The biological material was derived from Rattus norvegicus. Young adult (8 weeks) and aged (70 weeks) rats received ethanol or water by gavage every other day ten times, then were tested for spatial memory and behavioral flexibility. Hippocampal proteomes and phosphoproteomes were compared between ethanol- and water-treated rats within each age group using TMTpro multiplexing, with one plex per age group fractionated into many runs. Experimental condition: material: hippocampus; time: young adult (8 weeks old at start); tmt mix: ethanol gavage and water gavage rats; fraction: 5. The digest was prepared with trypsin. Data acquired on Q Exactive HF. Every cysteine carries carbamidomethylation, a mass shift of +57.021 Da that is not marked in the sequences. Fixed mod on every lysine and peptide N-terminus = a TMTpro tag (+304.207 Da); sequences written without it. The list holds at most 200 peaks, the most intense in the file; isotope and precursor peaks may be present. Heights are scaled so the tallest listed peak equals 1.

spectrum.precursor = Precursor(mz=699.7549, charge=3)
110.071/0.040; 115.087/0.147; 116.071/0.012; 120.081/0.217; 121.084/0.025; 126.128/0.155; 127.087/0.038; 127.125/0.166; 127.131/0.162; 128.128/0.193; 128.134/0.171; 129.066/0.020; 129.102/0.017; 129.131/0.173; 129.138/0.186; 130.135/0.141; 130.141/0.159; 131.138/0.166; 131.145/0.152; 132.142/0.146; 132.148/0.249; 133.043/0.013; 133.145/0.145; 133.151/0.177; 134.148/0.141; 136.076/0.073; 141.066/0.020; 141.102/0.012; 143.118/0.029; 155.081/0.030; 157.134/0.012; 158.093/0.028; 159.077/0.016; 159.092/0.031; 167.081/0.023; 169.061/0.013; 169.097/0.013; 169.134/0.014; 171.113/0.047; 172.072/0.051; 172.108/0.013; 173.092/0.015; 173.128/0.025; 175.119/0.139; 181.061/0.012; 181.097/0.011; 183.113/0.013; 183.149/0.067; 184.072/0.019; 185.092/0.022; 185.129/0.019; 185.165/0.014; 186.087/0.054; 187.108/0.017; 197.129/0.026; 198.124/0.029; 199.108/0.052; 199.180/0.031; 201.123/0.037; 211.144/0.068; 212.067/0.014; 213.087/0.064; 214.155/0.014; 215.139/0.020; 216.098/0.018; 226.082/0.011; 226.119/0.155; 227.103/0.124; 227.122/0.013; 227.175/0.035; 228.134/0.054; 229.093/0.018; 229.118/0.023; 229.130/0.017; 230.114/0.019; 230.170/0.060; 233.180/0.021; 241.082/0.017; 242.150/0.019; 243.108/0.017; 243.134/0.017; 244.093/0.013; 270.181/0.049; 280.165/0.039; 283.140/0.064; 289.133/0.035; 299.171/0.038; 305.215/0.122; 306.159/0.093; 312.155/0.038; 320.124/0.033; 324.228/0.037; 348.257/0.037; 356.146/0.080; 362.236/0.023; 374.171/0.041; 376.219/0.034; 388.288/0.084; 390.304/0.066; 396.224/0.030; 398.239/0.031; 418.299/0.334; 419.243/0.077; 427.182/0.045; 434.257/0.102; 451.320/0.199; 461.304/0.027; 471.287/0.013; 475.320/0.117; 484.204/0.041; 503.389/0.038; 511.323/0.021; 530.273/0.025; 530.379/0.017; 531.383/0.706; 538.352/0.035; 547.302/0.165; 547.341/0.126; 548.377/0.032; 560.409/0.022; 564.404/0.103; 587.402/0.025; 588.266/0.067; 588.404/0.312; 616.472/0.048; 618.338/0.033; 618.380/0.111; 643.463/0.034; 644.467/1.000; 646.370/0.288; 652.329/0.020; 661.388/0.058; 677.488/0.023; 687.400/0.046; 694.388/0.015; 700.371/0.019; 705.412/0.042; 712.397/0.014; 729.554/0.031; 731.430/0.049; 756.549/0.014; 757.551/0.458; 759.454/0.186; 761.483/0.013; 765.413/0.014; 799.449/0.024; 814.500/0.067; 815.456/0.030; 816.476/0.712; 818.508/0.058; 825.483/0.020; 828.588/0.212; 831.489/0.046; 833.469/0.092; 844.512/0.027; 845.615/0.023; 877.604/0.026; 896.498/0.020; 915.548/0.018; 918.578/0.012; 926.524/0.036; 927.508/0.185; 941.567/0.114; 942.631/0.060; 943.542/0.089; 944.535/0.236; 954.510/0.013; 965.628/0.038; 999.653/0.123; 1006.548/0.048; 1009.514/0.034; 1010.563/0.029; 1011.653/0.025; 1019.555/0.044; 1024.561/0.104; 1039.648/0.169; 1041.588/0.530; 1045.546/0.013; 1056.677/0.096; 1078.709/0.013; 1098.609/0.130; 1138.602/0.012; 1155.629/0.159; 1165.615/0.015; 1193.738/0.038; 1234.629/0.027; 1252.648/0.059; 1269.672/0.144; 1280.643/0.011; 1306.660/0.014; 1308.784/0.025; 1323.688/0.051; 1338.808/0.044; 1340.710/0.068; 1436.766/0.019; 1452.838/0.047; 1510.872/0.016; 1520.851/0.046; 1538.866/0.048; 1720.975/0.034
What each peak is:
175.119 → y1 +R
306.159 → y2 +M
419.243 → y3 +I
547.302 → y4 +Q
646.370 → y5 +V
759.454 → y6 +L
816.476 → y7 +G
944.535 → y8 +Q
1041.588 → y9 +P
1098.609 → y10 +G
1155.629 → y11 +G
1269.672 → y12 +N
1340.710 → y13 +A
418.299 → b1 +L
531.383 → b2 +I
644.467 → b3 +I
757.551 → b4 +L
828.588 → b5 +A
942.631 → b6 +N
999.653 → b7 +G
1056.677 → b8 +G
1338.808 → b11 +PQG
158.093 → y1-NH3
289.133 → y2-NH3
530.273 → y4-NH3
799.449 → y7-NH3
927.508 → y8-NH3
1024.561 → y9-NH3
1138.602 → y11-NH3
1252.648 → y12-NH3
1323.688 → y13-NH3
1436.766 → y14-NH3
1039.648 → b8-NH3
390.304 → a1
503.389 → a2
616.472 → a3
729.554 → a4
127.087 → GP-CO internal
143.118 → GL-CO internal
155.081 → GP internal
157.134 → LA-CO internal
171.113 → GL internal
172.072 → NG internal
185.129 → LA internal
186.087 → AN internal
198.124 → PQ-CO internal
199.180 → II-CO internal
214.155 → QI-CO internal
226.119 → PQ internal
227.175 → II internal
228.134 → VQ internal
229.093 → NGG internal
242.150 → QI internal
243.108 → ANG internal
270.181 → GLV internal
283.140 → GPQ internal
299.171 → LAN internal
396.224 → PQGL internal
398.239 → QGLV internal
305.215 → cleaved tag
126.128 → reporter ion
127.125 → reporter ion
127.131 → reporter ion
128.128 → reporter ion
128.134 → reporter ion
129.131 → reporter ion
129.138 → reporter ion
130.135 → reporter ion
130.141 → reporter ion
131.138 → reporter ion
131.145 → reporter ion
132.142 → reporter ion
132.148 → reporter ion
133.145 → reporter ion
133.151 → reporter ion
134.148 → reporter ion
227.122 → PQ internal 13C
Matches:
- LIILANGGPQGLVQIMR | 99%
Chemical formula: C88[13C]7H166N24[15N]2O24S
Calculated monoisotopic mass: 2096.2465 Da
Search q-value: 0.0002
Protein match: Junction plakoglobin (Jup, Q6P0K8)
Location: 304-320
Precursor neutral mass: 2096.243 Da
Residues whose order the peaks leave open: none